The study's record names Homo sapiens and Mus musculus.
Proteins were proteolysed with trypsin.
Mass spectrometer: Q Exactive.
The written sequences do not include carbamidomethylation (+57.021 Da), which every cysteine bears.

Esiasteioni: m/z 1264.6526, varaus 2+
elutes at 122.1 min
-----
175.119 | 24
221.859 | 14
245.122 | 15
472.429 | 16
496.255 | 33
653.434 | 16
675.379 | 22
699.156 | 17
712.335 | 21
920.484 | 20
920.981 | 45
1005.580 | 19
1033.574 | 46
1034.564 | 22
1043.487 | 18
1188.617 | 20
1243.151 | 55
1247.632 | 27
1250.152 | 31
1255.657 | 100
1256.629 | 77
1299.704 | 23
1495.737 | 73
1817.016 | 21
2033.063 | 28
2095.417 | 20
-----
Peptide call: LLRYESSALPSGQLTSLSEYASR - very likely
Chemical formula: C110H178N30O38 | Calculated monoisotopic mass: 2527.2918 Da | Mass error: -0.5 ppm | Share of listed intensity explained: 51% | Source protein: Heat shock protein 75 kDa, mitochondrial (TRAP1, Q12931) | Location: 467-489 | Protein's organism: Homo sapiens | Neutral mass: 2527.291 Da | Residues the ladder does not order: L1-E5, S6-A8, P10-L17, S18-E19, Y20-S22
Fragment matches:
175.119	y1
245.122	y2-NH3
496.255	y4
675.379	b5
712.335	y6
920.484	b8
1005.580	a9
1033.574	b9
1255.657	precursor-H2O^2
1495.737	y14
1817.016	b17
2033.063	b19